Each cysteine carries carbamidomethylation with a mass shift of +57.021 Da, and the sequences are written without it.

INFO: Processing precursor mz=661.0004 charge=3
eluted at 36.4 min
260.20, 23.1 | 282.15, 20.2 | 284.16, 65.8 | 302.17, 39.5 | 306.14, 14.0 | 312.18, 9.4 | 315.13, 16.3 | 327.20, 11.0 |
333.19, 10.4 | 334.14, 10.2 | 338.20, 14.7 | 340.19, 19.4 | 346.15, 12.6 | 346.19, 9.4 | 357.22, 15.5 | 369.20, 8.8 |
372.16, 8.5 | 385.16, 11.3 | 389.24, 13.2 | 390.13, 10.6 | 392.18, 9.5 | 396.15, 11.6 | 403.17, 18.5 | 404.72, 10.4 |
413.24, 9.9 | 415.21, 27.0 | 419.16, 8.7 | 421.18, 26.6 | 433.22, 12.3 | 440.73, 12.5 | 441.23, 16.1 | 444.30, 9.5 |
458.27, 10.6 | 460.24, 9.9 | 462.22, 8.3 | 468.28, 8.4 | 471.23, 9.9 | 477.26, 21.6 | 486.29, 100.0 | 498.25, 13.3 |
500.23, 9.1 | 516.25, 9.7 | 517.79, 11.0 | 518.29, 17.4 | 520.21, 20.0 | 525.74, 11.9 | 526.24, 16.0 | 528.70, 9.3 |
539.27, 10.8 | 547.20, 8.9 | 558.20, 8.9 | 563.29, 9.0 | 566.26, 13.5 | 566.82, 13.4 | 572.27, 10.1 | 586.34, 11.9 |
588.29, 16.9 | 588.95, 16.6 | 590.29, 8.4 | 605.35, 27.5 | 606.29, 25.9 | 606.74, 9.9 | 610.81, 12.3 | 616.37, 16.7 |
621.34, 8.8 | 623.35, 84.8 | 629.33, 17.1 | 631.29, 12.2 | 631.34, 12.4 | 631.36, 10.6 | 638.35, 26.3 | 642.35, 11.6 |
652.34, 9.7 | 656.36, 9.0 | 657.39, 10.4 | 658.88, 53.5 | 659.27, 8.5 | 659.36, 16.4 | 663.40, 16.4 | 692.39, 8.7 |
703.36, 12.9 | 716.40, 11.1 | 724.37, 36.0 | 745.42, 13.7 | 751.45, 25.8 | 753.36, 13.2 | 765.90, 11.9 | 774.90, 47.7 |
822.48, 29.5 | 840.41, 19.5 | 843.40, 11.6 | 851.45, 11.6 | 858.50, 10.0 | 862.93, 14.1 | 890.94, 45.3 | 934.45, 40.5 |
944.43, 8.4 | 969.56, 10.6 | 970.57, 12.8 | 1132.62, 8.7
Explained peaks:
- 260.20: y2
- 389.24: y3
- 486.29: y4
- 623.35: y5
- 312.18: y5^2
- 751.45: y6
- 822.48: y7
- 969.56: y8
- 1132.62: y9
- 566.82: y9^2
- 631.34: y10^2
- 724.37: y12^2
- 774.90: y13^2
- 840.41: y14^2
- 890.94: y15^2
- 934.45: y16^2
- 302.17: b3
- 433.22: b4
- 468.28: y4-H2O
- 605.35: y5-H2O
- 284.16: b3-H2O
- 415.21: b4-H2O
- 516.25: b5-H2O
- 334.14: internal-TMT
- 340.19: internal-PEL
- 419.16: internal-MTAD
- 421.18: internal-STMT
Rank 1: ISTMTADEYFAKHPELK - 0.99
PTMs: none
Formula: C89H137N21O28S
Calculated mass: 1979.9663 Da
Error: +6.6 ppm
Share of listed intensity explained: 45%
Backbone bonds with an ion: 14 of 16

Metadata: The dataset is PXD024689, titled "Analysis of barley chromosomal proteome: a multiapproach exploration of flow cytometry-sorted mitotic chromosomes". organism=Hordeum vulgare. The study characterises the proteome of barley mitotic metaphase chromosomes purified by flow cytometric sorting, testing several nuclease-assisted protein extraction and peptide fractionation protocols. Enrichment of chromosomal proteins was assessed against the original root-tip homogenate and the chromosome-depleted fraction. Recorded for this sample: strain: Morex. Peptides were produced with trypsin as the protease. Acquisition instrument: maXis.